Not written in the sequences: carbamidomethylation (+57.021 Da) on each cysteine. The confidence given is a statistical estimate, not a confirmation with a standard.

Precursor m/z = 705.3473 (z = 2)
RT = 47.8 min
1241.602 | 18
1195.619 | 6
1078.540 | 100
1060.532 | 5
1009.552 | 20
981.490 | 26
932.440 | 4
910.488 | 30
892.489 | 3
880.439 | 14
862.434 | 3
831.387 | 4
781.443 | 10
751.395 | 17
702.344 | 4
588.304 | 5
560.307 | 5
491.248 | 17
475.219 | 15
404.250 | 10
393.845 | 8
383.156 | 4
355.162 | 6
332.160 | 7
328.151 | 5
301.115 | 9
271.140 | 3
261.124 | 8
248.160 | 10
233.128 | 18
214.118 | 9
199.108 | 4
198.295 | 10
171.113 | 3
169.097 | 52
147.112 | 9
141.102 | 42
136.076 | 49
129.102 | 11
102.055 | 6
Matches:
* APYPTEFINETK [fairly confident]
Modifications: none
Molecular formula: C65H96N14O21
Theoretical neutral mass: 1408.6874 Da
Precursor error: -5.2 ppm
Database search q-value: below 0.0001
Protein's organism: Schistosoma mansoni
Neutral mass: 1408.680 Da
Assignments:
| m/z | ion |
|---|---|
| 1078.540 | y9 |
| 169.097 | b2 |
| 136.076 | immonium Y |
| 141.102 | a2 |
| 981.490 | y8 |
| 233.128 | PY-CO internal |
| 1241.602 | y10 |
| 491.248 | y4 |
| 751.395 | y6 |
| 475.219 | PTEF internal |
| 880.439 | y7 |
| 129.102 | y1-H2O |
| 248.160 | y2 |
| 147.112 | y1 |
| 261.124 | PY internal |
| 332.160 | b3 |
| 102.055 | immonium E |
| 1060.532 | y9-H2O |
| 328.151 | PTE internal |
| 588.304 | PTEFI internal |
| 702.344 | PTEFIN internal |
| 199.108 | PT internal |
| 862.434 | y7-H2O |
| 171.113 | PT-CO internal |
Probable co-eluting peptide: VNGEVETYISAVK (2+), giving b2 214.118, b3 271.140, y4 404.250, y7 781.443, y8 910.488, y9 1009.552, y11 1195.619

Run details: In terms of species, the sample is from Schistosoma mansoni. Conditions of this sample: material: esophageal fragment; time: adult, 45 days after mouse infection. Proteolysis was carried out with trypsin.